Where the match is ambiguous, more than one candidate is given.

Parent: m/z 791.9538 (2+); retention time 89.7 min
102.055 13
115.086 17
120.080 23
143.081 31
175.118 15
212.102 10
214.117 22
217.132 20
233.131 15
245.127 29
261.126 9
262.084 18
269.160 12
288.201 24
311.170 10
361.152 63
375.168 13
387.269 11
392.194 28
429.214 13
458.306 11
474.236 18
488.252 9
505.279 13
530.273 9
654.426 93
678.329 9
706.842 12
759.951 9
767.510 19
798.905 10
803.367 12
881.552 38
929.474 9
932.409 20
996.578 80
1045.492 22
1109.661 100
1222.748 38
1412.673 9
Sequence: VNM(+15.99)ILDNLPVAVLR
Reliability: 99%
Modifications: oxidation on M3
Formula: C70H123N19O20S
Monoisotopic mass: 1581.8912 Da
Precursor error: +1.1 ppm
Explained intensity: 66%
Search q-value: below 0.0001
Neutral mass: 1581.893 Da
Fragment matches:
- y1, 175.118
- b2, 214.117
- int. M(+15.99)I-CO, 233.131
- int. M(+15.99)I, 261.126
- int. NM(+15.99), 262.084
- y2, 288.201
- b3, 361.152
- int. NM(+15.99)I, 375.168
- y3, 387.269
- y4, 458.306
- b4, 474.236
- int. NM(+15.99)IL, 488.252
- y6, 654.426
- precursor-CH4SO++, 759.951
- y7, 767.510
- y8, 881.552
- b8, 929.474
- y9, 996.578
- y10, 1109.661
- y11, 1222.748

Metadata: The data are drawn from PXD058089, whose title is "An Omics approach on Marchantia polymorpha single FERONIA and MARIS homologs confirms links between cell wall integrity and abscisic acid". Organism of origin: Marchantia polymorpha. Conditions of this sample: run type: fraction series; material: thallus with rhizoids; pooled conditions: Tak-1, Tak-2, Mpfer-1, Mpmri-1; extract: strong cation exchange fractionation; fraction: SCX fraction 8. Protease for the digest: trypsin. Which instrument and fragmentation? Q Exactive Plus and HCD.